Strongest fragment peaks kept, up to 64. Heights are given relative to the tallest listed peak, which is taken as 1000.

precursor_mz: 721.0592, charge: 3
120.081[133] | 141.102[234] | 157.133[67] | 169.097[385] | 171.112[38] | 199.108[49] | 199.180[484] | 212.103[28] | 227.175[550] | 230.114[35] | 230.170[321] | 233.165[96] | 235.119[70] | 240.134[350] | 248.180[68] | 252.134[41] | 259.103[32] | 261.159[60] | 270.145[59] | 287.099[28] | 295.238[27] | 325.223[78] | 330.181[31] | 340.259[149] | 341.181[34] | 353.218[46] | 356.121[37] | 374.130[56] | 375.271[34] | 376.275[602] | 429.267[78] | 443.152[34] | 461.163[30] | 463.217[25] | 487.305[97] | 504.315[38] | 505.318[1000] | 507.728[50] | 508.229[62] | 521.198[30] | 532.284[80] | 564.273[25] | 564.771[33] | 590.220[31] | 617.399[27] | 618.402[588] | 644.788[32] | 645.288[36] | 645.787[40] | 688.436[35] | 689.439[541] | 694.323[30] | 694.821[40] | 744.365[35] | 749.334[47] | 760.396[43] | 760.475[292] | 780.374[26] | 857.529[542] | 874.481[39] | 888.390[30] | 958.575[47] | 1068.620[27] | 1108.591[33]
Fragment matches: 376.28 (y1 +K(+229.16)), 505.32 (y2 +E), 618.40 (y3 +I), 689.44 (y4 +A), 760.48 (y5 +A), 857.53 (y6 +P), 429.27 (y6++), 958.58 (y7 +T), 227.18 (b2 +LL), 340.26 (b3 +L), 487.31 (y2-H2O), 1068.62 (y9-H2O), 199.18 (a2), 141.10 (internal PA-CO), 169.10 (internal PA), 171.11 (internal TP-CO), 199.11 (internal TP), 212.10 (internal GAT-H2O), 230.11 (internal GAT), 233.17 (internal LF-CO), 240.13 (internal PAA), 252.13 (internal ATP-H2O), 259.10 (internal GNS), 261.16 (internal LF), 270.15 (internal ATP), 287.10 (internal DGN), 341.18 (internal ATPA), 353.22 (internal PAAI), 374.13 (internal SDGN), 463.22 (internal LFSD), 120.08 (imm(F)), 230.17 (tag ion)
Sequence: LLLFSDGNSQGATPAAIEK(+229.16)
Confidence: 0.99
Modified residues: a TMT 6/10/11-plex tag on K19 | Calculated mass: 2160.1629 Da | Intensity explained: 84% | Protein's organism: Homo sapiens | Neutral mass: 2160.156 Da | Order not shown by the fragments: F4-A12

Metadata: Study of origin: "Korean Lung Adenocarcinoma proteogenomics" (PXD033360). This sample is of Homo sapiens origin. Sample conditions: material: lung tissue; clinical group: never-smoker lung adenocarcinoma without EGFR or ALK alteration; extract: tryptic peptides, high-pH reversed-phase fraction, global proteome; fraction: 21. Digestion protease: trypsin. Fragmentation was carried out by HCD, with Q Exactive as the instrument.